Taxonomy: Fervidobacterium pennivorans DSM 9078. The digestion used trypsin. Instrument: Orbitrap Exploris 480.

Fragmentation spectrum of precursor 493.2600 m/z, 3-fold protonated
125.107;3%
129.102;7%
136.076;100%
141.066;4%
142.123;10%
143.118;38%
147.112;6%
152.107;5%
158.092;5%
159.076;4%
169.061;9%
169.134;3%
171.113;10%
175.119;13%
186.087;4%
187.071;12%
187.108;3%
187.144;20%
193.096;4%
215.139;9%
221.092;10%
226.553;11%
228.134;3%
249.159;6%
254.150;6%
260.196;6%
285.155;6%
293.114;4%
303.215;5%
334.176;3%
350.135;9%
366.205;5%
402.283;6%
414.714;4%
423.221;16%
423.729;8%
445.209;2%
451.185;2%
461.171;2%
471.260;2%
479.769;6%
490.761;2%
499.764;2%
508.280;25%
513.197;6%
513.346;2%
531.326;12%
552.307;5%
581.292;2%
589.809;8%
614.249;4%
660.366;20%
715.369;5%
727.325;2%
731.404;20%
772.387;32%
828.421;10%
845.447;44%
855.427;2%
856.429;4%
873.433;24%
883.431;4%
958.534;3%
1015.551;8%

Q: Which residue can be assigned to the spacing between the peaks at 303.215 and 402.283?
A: For a gap of 99.068, the match is valine (V), with residue mass 99.068.

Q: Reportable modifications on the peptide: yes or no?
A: No, none.

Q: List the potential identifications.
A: EGLYGINAEEVKR [near certain]

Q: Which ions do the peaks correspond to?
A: Y immonium 136.08, internal GL-CO 143.12, y1-NH3+ 158.09, a2+ 159.08, b2-H2O+ 169.06, internal GL 171.11, y1+ 175.12, internal NA 186.09, b2+ 187.07, internal YG-CO 193.10, internal YG 221.09, internal IN 228.13, internal GIN 285.16, y2+ 303.22, internal GLY 334.18, y6++ 366.21, y3+ 402.28, y7-NH3++ 414.71, b4-H2O+ 445.21, y8-NH3++ 471.26, y8++ 479.77, y9-NH3++ 499.76, y9++ 508.28, y4+ 531.33, y10-NH3++ 581.29, y10++ 589.81, y5+ 660.37, y6+ 731.40, y7-NH3+ 828.42, y7+ 845.45, y8+ 958.53, y9+ 1015.55
Further peaks fit a co-eluting peptide: LTGYEYIK [z=2] - y1+ 147.11, b2+ 215.14, y2+ 260.20, y5+ 715.37, b6+ 727.33, y6+ 772.39, y7+ 873.43